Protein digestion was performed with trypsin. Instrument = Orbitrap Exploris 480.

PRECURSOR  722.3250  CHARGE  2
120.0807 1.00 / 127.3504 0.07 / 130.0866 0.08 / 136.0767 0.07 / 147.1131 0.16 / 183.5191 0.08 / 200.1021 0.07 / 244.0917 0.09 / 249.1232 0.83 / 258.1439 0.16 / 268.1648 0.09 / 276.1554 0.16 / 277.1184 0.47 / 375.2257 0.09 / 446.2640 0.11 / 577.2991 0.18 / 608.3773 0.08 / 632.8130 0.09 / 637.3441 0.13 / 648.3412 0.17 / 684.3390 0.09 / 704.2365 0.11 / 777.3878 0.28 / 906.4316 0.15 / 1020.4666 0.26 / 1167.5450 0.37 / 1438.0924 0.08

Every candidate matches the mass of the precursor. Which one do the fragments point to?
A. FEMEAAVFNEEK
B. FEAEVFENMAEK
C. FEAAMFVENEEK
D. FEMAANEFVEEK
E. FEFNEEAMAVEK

E - FEFNEEAMAVEK.

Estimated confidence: very high
Fragment matches: 147.1131: y1, 276.1554: y2, 375.2257: y3, 446.2640: y4, 577.2991: y5, 648.3412: y6, 777.3878: y7, 906.4316: y8, 1020.4666: y9, 1167.5450: y10, 277.1184: b2, 130.0866: y1-NH3, 258.1439: y2-H2O, 249.1232: a2, 244.0917: internal NE, 120.0807: Imm-F